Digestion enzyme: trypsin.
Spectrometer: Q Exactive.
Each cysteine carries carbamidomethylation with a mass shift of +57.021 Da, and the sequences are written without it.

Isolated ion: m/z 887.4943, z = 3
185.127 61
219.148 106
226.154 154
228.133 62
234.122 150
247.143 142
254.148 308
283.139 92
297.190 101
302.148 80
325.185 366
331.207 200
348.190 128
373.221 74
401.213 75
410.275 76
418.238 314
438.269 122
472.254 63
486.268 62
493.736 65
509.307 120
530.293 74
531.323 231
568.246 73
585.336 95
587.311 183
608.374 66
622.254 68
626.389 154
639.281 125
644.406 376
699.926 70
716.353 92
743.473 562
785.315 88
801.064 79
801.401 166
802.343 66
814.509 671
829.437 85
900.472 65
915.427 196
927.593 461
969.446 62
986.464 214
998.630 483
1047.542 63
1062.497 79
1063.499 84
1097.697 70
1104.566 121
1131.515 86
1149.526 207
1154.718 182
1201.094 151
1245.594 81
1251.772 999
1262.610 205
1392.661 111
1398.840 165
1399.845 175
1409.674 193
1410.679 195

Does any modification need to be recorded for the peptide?
No, there is none to report.

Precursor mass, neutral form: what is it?
From (m/z − 1.00728) × 3 we get 2659.461 Da.

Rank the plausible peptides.
VFTPGQGNNAYIFPGVALAVILSGVR
Conf.: almost certain

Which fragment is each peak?
y3 331.207
y4 418.238
y5 531.323
y6 644.406
y7 743.473
y8 814.509
y9 927.593
y10 998.630
y11 1097.697
y12 1154.718
y13 1251.772
y13++ 626.389
y14 1398.840
y14++ 699.926
b2 247.143
b3 348.190
b9 915.427
b10 986.464
b11 1149.526
b12 1262.610
b13 1409.674
y4-NH3 401.213
b10-NH3 969.446
b11-H2O 1131.515
b12-NH3 1245.594
b13-NH3 1392.661
a2 219.148
int. AL 185.127
int. GVA 228.133
int. PGV 254.148
int. PGQ 283.139
int. FPG 302.148
int. PGVA 325.185
int. PGVAL 438.269
int. PGVALA 509.307
int. PGQGNN 568.246
y14 isotope 1399.845
b13 isotope 1410.679

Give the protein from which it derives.
Malic enzyme (ME2, A0A671UBY2), residues 461 to 486.

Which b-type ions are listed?
b2, b3, b9, b10, b11, b12 and b13.